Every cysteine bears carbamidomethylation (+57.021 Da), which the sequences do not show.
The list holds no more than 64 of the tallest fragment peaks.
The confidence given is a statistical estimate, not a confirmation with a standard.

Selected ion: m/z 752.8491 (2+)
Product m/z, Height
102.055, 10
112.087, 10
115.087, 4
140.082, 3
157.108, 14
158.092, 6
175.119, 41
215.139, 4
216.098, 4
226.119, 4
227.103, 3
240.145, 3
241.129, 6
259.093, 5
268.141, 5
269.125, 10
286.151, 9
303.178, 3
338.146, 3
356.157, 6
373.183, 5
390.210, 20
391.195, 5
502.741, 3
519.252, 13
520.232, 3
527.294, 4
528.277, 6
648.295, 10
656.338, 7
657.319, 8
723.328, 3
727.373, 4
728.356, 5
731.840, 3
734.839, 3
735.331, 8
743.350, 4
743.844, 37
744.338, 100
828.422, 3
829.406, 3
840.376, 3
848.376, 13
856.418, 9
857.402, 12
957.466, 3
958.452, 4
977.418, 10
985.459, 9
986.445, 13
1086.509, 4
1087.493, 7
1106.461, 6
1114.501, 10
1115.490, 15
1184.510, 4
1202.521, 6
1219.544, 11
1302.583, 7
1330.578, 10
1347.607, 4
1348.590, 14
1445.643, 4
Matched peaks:
175.119 → y1
303.178 → y2
390.210 → y3
519.252 → y4
648.295 → y5
848.376 → y7
977.418 → y8
1106.461 → y9
1219.544 → y10
1348.590 → y11
286.151 → b2
528.277 → b4
657.319 → b5
728.356 → b6
857.402 → b7
986.445 → b8
1115.490 → b9
1202.521 → b10
1330.578 → b11
157.108 → y1-H2O
158.092 → y1-NH3
373.183 → y3-NH3
268.141 → b2-H2O
269.125 → b2-NH3
840.376 → b7-NH3
1184.510 → b10-H2O
829.406 → a7
958.452 → a8
1087.493 → a9
1302.583 → a11
743.844 → precursor-H2O^2+
744.338 → precursor-NH3^2+
216.098 → int(SQ)
259.093 → int(EE)
102.055 → immonium E
112.087 → immonium R-NH3
Best hit: RQ[Deamidated]LEEAEEESQR
Assignment confidence: near certain
Chemical formula: C59H97N19O27; Monoisotopic mass: 1503.6801 Da; Species: Homo sapiens

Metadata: The sample was obtained from Homo sapiens. Conditions of this sample: clinical group: histologically normal; time: adult; material: esophagus; extract: basic reversed-phase peptide fractionation; method: basic reversed-phase fractionation, LTQ Orbitrap Velos; fraction: 21. Peptides were generated by digestion with trypsin. Fragmentation technique: HCD.